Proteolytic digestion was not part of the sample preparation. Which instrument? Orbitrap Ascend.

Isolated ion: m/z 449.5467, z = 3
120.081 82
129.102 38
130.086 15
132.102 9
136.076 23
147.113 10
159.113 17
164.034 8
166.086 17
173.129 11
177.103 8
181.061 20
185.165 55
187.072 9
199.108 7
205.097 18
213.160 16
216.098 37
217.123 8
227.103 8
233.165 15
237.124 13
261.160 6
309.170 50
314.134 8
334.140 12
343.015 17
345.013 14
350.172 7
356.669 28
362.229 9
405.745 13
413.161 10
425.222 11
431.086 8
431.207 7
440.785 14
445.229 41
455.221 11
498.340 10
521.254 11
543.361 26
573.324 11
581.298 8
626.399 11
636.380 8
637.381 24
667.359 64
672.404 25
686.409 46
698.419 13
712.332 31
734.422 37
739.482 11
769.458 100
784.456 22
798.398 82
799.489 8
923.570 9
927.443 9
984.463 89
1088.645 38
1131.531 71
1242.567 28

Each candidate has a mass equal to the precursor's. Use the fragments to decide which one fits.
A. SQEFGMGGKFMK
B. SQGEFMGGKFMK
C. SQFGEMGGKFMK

The answer is SQFGEMGGKFMK, option C. The b and y ions that match come to 6 for A, 6 for B and 8 for C.

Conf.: 99%
Fragment assignments:
984.463: y_9+
120.081: Imm-F
798.398: y_7+
1131.531: y_10+
667.359: y_6+
129.102: y_1-H2O+
216.098: b_2+
1242.567: y_11-NH3+
130.086: y_1-NH3+
334.140: internal FGE
425.222: y_3+
455.221: y_8-H2O++
147.113: y_1+
927.443: y_8+